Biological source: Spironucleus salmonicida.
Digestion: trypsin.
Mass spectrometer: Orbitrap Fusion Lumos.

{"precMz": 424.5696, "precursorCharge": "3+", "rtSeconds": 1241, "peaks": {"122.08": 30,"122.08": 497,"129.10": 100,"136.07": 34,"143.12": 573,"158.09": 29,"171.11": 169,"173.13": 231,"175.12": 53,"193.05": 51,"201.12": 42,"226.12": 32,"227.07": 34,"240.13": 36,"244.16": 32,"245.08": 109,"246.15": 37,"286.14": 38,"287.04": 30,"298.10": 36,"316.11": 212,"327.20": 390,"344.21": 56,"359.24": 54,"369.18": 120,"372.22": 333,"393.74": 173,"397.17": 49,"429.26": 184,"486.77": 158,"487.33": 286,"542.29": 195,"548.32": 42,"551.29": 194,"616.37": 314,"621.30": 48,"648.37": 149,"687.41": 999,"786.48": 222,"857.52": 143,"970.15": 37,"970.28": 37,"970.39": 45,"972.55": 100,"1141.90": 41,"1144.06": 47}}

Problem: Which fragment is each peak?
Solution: 175.12 (y1); 246.15 (y2); 359.24 (y3); 487.33 (y4); 616.37 (y5); 687.41 (y6); 344.21 (y6++); 786.48 (y7); 393.74 (y7++); 857.52 (y8); 429.26 (y8++); 972.55 (y9); 486.77 (y9++); 551.29 (y10++); 171.11 (b2); 158.09 (y1-NH3); 542.29 (y10-H2O++); 397.17 (b4-H2O); 143.12 (a2); 227.07 (int(ED-H2O)); 245.08 (int(ED)); 286.14 (int(DAV)); 298.10 (int(EDA-H2O)); 316.11 (int(EDA))

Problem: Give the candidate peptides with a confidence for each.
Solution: AVEDAVAEKLAR
Reliability: 0.99

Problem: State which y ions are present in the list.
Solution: y1, y2, y3, y4, y5, y6, y7, y8, y9 and y10.

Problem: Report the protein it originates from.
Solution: Uncharacterized protein (SS50377_25833, A0A9P8LP12), residues 149 to 160; number of other genes with the same peptide: 2.

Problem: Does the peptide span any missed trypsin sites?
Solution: Missed cleavage count: 1; located after K9.